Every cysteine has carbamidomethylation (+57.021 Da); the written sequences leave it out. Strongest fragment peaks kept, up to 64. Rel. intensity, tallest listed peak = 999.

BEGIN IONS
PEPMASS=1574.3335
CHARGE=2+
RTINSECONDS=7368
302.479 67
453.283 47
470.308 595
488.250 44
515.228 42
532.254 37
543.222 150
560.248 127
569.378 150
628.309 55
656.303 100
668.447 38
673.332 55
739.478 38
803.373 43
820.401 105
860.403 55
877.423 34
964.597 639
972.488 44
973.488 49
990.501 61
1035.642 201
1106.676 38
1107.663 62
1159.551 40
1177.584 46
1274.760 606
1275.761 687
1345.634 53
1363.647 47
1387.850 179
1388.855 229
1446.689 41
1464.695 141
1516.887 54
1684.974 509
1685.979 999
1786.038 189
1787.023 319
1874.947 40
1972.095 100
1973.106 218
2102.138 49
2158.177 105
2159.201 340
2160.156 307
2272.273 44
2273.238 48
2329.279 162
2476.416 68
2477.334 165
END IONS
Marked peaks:
470.308: y4
569.378: y5 +V
668.447: y6 +V
739.478: y7 +A
964.597: y10 +PGA
1035.642: y11 +A
1106.676: y12 +A
1274.760: y14 +PA
1387.850: y15 +L
1516.887: y16 +E
1684.974: y18 +PA
1786.038: y19 +T
1972.095: y20 +W
2158.177: y22 +GE
560.248: b6
673.332: b7 +L
820.401: b8 +F
877.423: b9 +G
990.501: b10 +L
453.283: y4-17
543.222: b6-17
656.303: b7-17
803.373: b8-17
860.403: b9-17
972.488: b10-18
973.488: b10-17
1159.551: b12-17
1345.634: b13-17
1446.689: b14-17
532.254: a6
488.250: int PNYL
1275.761: y14 13C
1388.855: y15 13C
1685.979: y18 13C
1973.106: y20 13C
Top hit: AGGPNYLFGLGEWTPAELPAAAPGAAVVPVVR, probability 99%
PTMs: none; Elemental formula: C147H223N37O40; Monoisotopic mass: 3146.6553 Da; Error: -0.9 ppm; Bond coverage: 18 of 31; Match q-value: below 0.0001; Measured neutral mass: 3146.652 Da

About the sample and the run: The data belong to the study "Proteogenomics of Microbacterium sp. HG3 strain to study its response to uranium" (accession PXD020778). Sample: Microbacterium sp. The study examines the proteome of Microbacterium sp. HG3 exposed to 10 µM uranyl nitrate compared with unexposed control cultures. Samples were taken 30 min, 4 h and 24 h after exposure, and spectra were searched against a protein database derived from the strain's complete genome. Sample conditions: strain: HG3. Proteolysis: trypsin. The data come from Q Exactive HF.